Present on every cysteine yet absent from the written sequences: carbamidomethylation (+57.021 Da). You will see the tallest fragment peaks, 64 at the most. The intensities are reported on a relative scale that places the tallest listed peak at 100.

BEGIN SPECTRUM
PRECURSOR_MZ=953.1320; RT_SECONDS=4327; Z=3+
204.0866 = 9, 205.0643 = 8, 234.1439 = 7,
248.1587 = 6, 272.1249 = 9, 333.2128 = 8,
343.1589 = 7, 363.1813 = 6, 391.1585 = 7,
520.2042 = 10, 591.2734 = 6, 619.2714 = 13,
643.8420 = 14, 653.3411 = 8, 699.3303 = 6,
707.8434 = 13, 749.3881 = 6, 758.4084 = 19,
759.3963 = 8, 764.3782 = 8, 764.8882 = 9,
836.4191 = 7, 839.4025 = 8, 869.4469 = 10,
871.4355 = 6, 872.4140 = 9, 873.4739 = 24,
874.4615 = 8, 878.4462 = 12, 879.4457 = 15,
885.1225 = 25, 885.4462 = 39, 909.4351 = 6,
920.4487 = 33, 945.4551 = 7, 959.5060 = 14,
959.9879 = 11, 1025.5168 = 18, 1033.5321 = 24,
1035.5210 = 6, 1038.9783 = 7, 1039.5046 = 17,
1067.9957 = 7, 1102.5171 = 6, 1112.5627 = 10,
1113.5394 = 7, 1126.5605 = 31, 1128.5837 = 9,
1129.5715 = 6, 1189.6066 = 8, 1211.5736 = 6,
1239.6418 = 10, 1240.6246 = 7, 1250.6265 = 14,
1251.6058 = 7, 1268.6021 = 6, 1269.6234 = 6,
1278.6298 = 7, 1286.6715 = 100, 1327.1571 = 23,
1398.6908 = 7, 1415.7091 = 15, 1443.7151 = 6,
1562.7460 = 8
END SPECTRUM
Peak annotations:
234.14,y2
333.21,y3
878.45,y8
1025.52,y9
1126.56,y10
1239.64,y11
1443.72,y13
909.44,y16++
1278.63,y23++
1327.16,y24++
205.06,b2
1251.61,b12
707.84,b13++
1269.62,y23-H2O++
699.33,b13-NH3++
Best match: GM[Oxidation]PGPNNTRVPNYGFITFEDTTVVSK, 0.90
Modifications: oxidation on M2 | Chemical formula: C126H193N33O41S | Calculated monoisotopic mass: 2856.3752 Da | Error: -0.4 ppm | Neutral mass: 2856.374 Da
Looks chimeric with: VGDAFEPGVFQGPQIDTK, 2+, precursor 952.98. Ions: y2 248.16, b3 272.12, b4 343.16, b6 619.27, y7 758.41, b9 872.41, y9 1033.53, y12 1286.67, y13 1415.71

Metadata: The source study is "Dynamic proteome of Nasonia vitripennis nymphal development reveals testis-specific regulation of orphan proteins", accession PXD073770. Source organism: Nasonia vitripennis. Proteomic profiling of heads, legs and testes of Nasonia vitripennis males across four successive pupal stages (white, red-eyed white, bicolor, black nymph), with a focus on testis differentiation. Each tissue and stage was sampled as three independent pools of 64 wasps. Proteins were proteolysed with trypsin. Note that the instrument was Q Exactive HF.